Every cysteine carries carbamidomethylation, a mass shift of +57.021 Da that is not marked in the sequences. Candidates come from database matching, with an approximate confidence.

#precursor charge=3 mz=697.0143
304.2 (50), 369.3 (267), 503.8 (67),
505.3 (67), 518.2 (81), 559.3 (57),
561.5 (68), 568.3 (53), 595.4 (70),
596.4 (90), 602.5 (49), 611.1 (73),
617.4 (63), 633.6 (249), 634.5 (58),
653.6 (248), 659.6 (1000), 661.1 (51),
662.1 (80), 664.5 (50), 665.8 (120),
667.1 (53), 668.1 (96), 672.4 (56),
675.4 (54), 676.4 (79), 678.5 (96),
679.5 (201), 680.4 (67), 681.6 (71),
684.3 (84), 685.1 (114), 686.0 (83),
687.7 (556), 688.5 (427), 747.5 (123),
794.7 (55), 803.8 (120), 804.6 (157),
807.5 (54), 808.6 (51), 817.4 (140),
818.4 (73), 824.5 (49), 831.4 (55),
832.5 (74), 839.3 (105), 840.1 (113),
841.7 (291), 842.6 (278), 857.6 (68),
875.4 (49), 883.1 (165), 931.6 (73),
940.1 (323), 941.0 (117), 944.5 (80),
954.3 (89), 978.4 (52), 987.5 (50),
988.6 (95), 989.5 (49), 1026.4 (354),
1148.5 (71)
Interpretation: LPNSAILDGSDSSDDDKIVK
Match probability: 0.99
Modifications: none
Monoisotopic mass: 2088.0223 Da
Explained intensity: 32%
Bonds covered: 11 of 19
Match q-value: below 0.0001
Fragment assignments: y9++ at 503.8 | y10++ at 561.5 | b6 at 596.4 | y5 at 602.5 | y12++ at 633.6 | y19+++ at 659.6 | y14++ at 747.5 | y15++ at 803.8 | b8-NH3 at 807.5 | b8 at 824.5 | y7 at 832.5 | y16++ at 839.3 | y17++ at 883.1 | y18++ at 940.1 | y19++ or y9-H2O at 988.6

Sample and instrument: The sample was prepared from Magallana gigas. Sample details: material: gill mitochondria; extract: phosphoprotein-enriched mitochondrial proteins. Proteins were cut into peptides with trypsin. Expect fragment mass errors of up to 0.5 m/z.